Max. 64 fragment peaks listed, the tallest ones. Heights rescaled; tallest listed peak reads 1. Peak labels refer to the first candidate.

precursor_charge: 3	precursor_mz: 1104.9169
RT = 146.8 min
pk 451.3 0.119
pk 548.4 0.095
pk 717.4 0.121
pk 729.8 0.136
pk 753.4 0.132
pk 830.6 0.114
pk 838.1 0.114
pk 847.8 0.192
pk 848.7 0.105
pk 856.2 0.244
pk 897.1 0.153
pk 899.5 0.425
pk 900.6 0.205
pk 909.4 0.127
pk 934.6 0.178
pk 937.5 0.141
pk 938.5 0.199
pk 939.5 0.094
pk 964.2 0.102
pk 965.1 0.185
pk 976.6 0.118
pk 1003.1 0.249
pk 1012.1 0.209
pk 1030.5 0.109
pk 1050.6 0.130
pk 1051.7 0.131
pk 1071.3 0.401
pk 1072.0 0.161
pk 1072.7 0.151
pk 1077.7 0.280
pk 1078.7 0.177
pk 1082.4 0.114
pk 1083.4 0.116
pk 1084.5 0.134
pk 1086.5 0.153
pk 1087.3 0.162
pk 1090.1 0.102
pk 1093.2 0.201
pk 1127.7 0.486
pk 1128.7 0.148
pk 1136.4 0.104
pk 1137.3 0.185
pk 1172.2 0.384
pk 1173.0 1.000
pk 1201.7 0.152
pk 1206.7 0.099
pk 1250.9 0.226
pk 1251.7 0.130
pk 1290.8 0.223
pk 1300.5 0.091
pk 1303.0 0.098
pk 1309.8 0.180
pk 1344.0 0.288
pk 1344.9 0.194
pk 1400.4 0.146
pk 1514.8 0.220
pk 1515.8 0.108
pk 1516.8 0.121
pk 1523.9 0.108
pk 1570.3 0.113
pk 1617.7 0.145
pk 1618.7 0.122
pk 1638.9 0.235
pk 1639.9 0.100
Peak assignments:
717.4: y6
830.6: y7
1030.5: y9
1127.7: y10
1290.8: y11
838.1: y15^2+
909.4: b5
1309.8: b9
1523.9: b11
1638.9: b12
976.6: b15^2+
1012.1: b16^2+
1570.3: b26^2+
1077.7: b7-18
1078.7: b7-18 iso1
1128.7: y10 iso1
1639.9: b12 iso1
Interpretation: [TMTpro]-EAQLYSVDVTLDPDTAYPSLILSDNLR (highly likely)
Modified residues: a TMTpro tag on the N-terminus
Chemical formula: C141[13C]7H235N33[15N]2O50
Error: +5.8 ppm
Share of listed intensity explained: 25%
Protein match: Zinc finger protein RFP (TRIM27, P14373)
Position in protein: 310-336
Taxon: Homo sapiens

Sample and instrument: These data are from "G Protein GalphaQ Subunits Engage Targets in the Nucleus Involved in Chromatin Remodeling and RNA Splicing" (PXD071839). Sample source (organism): Homo sapiens. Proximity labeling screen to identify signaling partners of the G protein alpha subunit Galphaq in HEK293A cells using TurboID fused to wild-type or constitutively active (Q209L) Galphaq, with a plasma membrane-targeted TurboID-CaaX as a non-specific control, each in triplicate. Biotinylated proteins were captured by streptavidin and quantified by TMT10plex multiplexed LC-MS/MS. Experimental condition: strain: HEK293A; material: cells; extract: streptavidin pulldown of biotinylated proteins; multiplexed conditions: Galphaq(Q209L)-TurboID, Galphaq(wild type)-TurboID, TurboID-CaaX control. The proteins underwent trypsin digestion. Measured on Orbitrap Fusion (CID). Low-resolution MS/MS; allow 0.5 m/z on fragment masses.